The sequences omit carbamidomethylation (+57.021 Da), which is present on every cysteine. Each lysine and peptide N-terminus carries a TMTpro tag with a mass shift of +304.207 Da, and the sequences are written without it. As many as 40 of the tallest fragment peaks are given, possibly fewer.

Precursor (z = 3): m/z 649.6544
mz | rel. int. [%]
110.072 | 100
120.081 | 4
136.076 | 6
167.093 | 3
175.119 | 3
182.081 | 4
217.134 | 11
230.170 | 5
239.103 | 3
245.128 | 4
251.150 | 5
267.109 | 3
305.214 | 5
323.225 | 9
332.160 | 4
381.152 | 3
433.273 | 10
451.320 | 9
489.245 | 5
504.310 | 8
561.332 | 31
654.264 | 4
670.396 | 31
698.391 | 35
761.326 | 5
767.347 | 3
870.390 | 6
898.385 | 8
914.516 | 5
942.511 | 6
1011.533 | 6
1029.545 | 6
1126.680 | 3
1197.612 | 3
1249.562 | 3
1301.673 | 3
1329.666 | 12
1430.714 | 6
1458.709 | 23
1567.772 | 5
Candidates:
#1 QAGHPFSWNEHLGY | 0.99
Modifications: only the fixed ones
Error: +0.9 ppm
Backbone bonds with an ion: 10 of 13
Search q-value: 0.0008
From protein: Creatine kinase M-type (CKM, A0A9F2QYM1)
Location: 266-279
Protein's organism: Python bivittatus
Measured neutral mass: 1945.941 Da
Cleavage: one end was not made by the enzyme
Residues whose order the peaks leave open: P5-F6, W8-N9, H11-L12
Ions assigned:
* 110.072 = Imm-H
* 120.081 = Imm-F
* 136.076 = Imm-Y
* 182.081 = y1
* 239.103 = y2
* 245.128 = y4++
* 251.150 = int. HL
* 267.109 = int. EH
* 305.214 = cleaved tag
* 332.160 = int. PFS
* 381.152 = int. NEH
* 433.273 = b1
* 489.245 = y4
* 504.310 = b2
* 561.332 = b3
* 670.396 = a4
* 698.391 = b4
* 761.326 = int. PFSWNE
* 914.516 = a6
* 942.511 = b6
* 1011.533 = b7-H2O
* 1029.545 = b7
* 1197.612 = b8-H2O
* 1249.562 = y10
* 1301.673 = a9
* 1329.666 = b9
* 1430.714 = a10
* 1458.709 = b10

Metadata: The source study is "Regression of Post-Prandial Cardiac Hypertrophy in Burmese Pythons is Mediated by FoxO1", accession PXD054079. Organism: Python bivittatus. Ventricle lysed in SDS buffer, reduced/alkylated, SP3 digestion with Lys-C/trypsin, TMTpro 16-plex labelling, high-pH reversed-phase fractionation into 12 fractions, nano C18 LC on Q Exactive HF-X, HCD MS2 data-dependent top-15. Sample details: material: heart ventricle tissue; mixed: pooled feeding timepoints (TMT multiplex). Peptides were produced with trypsin as the protease. The spectra were recorded on Q Exactive HF-X. These are deconvoluted peaks, so an ion of higher charge, the precursor included, can appear at its 1+ m/z.